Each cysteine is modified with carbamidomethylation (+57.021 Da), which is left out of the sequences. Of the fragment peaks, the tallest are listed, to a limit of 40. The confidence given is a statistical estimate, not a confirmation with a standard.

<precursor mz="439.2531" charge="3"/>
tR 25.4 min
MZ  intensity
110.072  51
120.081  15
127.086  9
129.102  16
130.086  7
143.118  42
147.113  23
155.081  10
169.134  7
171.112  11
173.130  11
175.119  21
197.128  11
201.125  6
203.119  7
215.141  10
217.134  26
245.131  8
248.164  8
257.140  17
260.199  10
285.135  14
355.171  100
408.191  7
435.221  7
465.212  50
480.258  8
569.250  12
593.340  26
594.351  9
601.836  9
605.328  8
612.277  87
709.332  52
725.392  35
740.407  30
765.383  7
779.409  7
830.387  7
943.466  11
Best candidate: LSCDTRPLILK
Match confidence: 90%
Molecular formula: C57H102N16O17S
Mass error: +3.4 ppm
Intensity explained: 12%
Bond coverage: 6 of 10
From protein: Focadhesin (FOCAD, A0A3Q1MN26)
Position in protein: 711-721
Observed mass: 1314.737 Da
Order taken from the database: C3-P7
Marked peaks: 147.113 y1; 129.102 y1-H2O; 943.466 b8; 173.130 a2; 260.199 y2; 601.836 y10++; 130.086 y1-NH3; 830.387 b7; 201.125 b2

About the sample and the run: Taxonomy: Bos taurus. Conditions of this sample: strain: Holstein; material: rumen epithelium. Proteins were subjected to digestion with trypsin. Mass spectrometer Q Exactive HF, fragmentation HCD.